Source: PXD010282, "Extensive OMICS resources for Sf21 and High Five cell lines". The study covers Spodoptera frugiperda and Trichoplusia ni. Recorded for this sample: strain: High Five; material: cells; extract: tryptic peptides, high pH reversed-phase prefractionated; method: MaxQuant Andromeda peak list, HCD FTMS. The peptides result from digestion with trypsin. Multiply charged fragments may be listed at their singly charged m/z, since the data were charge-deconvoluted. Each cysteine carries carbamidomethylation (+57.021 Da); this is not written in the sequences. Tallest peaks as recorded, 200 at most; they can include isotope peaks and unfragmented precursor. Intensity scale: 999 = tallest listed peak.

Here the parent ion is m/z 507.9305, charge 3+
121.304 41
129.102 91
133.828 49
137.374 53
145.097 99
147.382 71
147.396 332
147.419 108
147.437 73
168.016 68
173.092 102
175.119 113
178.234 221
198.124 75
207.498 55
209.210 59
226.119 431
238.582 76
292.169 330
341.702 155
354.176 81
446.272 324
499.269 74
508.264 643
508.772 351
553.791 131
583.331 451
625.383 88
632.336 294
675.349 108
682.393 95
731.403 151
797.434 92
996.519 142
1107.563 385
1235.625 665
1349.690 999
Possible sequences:
1) ATPQQAQDVHASLR [0.99]
PTMs: none; Precursor error: +0.1 ppm; Intensity explained: 52%; Measured neutral mass: 1520.770 Da
Assigned peaks: 175.119 [y1] | 446.272 [y4] | 583.331 [y5] | 292.169 [y5^2] | 682.393 [y6] | 341.702 [y6^2] | 996.519 [y9] | 1349.690 [y12] | 675.349 [y12^2] | 173.092 [b2] | 1107.563 [y10-NH3] | 553.791 [y10-H2O^2] | 145.097 [a2] | 198.124 [int. PQ-CO] | 226.119 [int. PQ] | 354.176 [int. PQQ]